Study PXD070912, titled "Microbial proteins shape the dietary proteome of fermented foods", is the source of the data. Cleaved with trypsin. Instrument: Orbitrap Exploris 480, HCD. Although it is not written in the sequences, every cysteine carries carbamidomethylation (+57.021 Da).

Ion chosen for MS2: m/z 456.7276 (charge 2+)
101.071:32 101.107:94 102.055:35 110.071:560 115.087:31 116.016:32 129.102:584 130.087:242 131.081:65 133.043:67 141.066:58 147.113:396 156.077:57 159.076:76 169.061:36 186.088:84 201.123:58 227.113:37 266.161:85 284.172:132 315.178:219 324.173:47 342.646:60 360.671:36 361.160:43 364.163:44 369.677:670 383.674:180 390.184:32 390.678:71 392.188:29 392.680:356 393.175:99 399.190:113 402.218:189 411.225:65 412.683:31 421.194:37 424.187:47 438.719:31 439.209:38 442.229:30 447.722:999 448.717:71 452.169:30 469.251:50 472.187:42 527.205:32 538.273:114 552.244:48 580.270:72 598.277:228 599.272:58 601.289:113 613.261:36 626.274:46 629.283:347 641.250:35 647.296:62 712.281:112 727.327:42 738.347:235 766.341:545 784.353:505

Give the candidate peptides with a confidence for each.
ASRPGCHK [strong]

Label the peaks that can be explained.
| m/z | ion |
|---|---|
| 101.107 | immonium K |
| 110.071 | immonium H |
| 129.102 | y1-H2O |
| 130.087 | y1-NH3 |
| 131.081 | a2 |
| 133.043 | immonium C(cam) |
| 141.066 | b2-H2O |
| 147.113 | y1 |
| 159.076 | b2 |
| 266.161 | y2-H2O |
| 284.172 | y2 |
| 315.178 | b3 |
| 383.674 | b7 2+ |
| 447.722 | prec-H2O 2+ |
| 452.169 | int. PGCH |
| 469.251 | b5 |
| 598.277 | y5 |
| 601.289 | a6 |
| 629.283 | b6 |
| 738.347 | a7 |
| 766.341 | b7 |